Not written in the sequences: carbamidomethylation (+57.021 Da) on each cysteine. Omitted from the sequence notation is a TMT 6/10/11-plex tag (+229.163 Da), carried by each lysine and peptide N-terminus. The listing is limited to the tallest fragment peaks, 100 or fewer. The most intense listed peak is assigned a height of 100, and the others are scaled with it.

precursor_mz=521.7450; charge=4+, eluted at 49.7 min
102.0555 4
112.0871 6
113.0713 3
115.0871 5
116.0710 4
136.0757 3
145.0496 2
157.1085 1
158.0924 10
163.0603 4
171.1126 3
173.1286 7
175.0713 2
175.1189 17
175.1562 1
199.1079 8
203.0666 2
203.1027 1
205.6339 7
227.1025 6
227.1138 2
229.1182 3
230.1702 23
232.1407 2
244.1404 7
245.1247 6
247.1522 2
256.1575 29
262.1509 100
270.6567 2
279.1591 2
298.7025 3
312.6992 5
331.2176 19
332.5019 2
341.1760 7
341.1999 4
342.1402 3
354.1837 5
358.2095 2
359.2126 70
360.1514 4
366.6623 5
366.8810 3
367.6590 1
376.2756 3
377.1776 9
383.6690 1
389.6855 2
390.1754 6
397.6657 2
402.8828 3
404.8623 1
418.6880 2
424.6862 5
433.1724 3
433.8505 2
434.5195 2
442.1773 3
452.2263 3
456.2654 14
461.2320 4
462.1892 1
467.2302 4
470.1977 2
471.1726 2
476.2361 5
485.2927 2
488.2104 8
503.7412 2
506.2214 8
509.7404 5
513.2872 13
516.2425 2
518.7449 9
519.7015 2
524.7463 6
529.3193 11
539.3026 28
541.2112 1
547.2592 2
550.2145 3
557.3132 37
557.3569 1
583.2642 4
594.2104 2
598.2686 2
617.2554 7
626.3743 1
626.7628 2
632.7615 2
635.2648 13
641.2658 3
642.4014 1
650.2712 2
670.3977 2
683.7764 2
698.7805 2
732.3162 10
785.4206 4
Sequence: EPTLDSISELPEEDSR + a calcium ion in place of two protons (+37.947 Da) (site open)
Certainty: 90%
Not ruled out: none found
From protein: Obscurin (Obscn, A2AAJ9)
Location: 5701-5716
Organism: Mus musculus
Precursor neutral mass: 2082.951 Da
Marked peaks: 102.0555: imm E; 112.0871: imm R-NH3; 157.1085: y1-H2O+; 158.0924: y1-NH3+; 171.1126: internal PT-CO; 175.0713: internal DS-CO; 175.1189: y1+; 199.1079: internal PT; 203.0666: internal DS; 227.1025: internal PE; 229.1182: internal LD; 230.1702: tag ion; 244.1404: y2-H2O+; 245.1247: y2-NH3+; 262.1509: y2+; 331.2176: a1+; 359.2126: b1+; 360.1514: y3-NH3+; 366.6623: y6++; 377.1776: y3+; 456.2654: b2+; 471.1726: internal PEED; 488.2104: y4-H2O+; 506.2214: y4+; 529.3193: a3+; 539.3026: b3-H2O+; 541.2112: y9-H2O++; 550.2145: y9++; 557.3132: b3+; 617.2554: y5-H2O+; 635.2648: y5+; 641.2658: y11-H2O++; 642.4014: a4+; 650.2712: y11++; 670.3977: b4+; 698.7805: y12-H2O++; 732.3162: y6+; 785.4206: b5+

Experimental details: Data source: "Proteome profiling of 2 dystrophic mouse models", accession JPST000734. Sample origin: Mus musculus. The sample: strain: C57BL/6 background; material: tibialis anterior muscle; health: mixed: healthy and Duchenne muscular dystrophy models; multiplexed genotypes: wild type, mdx, mdx52 (3 mice each); fraction: IEF fraction 01. Digest: trypsin. Peptides were fragmented with HCD and the spectra were recorded on Q Exactive.